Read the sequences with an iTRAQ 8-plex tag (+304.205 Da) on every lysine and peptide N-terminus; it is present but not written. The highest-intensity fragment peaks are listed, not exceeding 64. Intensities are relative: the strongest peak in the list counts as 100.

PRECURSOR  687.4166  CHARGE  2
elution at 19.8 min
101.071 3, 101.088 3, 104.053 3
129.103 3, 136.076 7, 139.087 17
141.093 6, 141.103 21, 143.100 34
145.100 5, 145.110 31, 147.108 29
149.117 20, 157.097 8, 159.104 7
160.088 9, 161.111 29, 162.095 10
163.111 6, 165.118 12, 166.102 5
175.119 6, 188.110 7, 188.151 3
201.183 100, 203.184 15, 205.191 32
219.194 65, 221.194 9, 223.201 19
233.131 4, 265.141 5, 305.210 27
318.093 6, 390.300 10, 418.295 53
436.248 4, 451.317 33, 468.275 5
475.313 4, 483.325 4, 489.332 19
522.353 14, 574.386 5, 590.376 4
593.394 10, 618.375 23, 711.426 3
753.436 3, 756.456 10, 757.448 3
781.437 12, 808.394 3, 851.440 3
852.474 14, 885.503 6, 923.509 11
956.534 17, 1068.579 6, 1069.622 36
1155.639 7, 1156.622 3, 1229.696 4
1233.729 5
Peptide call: LAEYAAK [99%]
Modifications: only the fixed ones
Chemical formula: C49[13C]14H104N14[15N]2O17
Calculated mass: 1372.8176 Da
Matched intensity: 30%
Bonds covered: 6 of 6
Neutral mass: 1372.819 Da
Residues the ladder does not order: none
Marked peaks: {"Y immonium": 136.076, "cleaved tag": 305.210, "a1": 390.300, "b1": 418.295, "y1": 451.317, "b2": 489.332, "y2": 522.353, "a3": 590.376, "y3": 593.394, "b3": 618.375, "y4": 756.456, "b4": 781.437, "b5": 852.474, "y5": 885.503, "b6": 923.509, "y6": 956.534}

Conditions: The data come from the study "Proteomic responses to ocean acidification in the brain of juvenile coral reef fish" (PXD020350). Species: Acanthochromis polyacanthus. Recorded for this sample: material: whole brain; time: juvenile, 5 weeks old; extract: protein, tryptic peptides, SCX fractionated; mixed channels: control and elevated CO2 (short-term, long-term, inter-generational) for sensitive and tolerant parental phenotypes. Cleaved with trypsin. The spectra were recorded on Q Exactive HF.